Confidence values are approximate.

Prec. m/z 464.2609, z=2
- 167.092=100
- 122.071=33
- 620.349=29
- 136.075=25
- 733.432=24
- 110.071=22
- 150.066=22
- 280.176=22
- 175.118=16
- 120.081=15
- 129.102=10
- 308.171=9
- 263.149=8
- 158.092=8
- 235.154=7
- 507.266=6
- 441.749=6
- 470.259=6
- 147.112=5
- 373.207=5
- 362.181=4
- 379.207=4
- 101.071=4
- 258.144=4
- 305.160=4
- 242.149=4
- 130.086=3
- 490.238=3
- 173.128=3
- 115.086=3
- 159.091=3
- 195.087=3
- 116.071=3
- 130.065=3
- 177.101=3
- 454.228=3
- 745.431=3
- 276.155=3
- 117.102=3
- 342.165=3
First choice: (+57.02)-HLLQGFR
Posterior probability: 0.75
Competing matches: H(+57.02)LLQGFR - 0.15
From protein: Alpha-2-HS-glycoprotein (Ahsg, P24090)
Position in protein: 51-57
Species: Rattus norvegicus
Interpreted peaks for the leading candidate: imm(Q) = 101.071, imm(H) = 110.071, imm(F) = 120.081, y1-NH3 = 158.092, a1 = 167.092, y1 = 175.118, b1 = 195.087, int LQ = 242.149, a2 = 280.176, y2-NH3 = 305.160, b2 = 308.171, y3-NH3 = 362.181, y3 = 379.207, y4-NH3 = 490.238, y4 = 507.266, y5 = 620.349, y6 = 733.432

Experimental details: The material is from Rattus norvegicus. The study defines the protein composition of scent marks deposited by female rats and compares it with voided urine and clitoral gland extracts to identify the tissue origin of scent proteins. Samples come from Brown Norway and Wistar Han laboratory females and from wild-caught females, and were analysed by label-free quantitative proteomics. Scent marks, urine or clitoral gland extracts diluted in 25 mM ammonium bicarbonate, in-solution trypsin digestion; nanoLC C18 (50 cm) 3-40% acetonitrile gradient, Q Exactive or Q Exactive HF, DDA top-10 HCD, label-free quantification. Enzyme used for proteolysis: trypsin.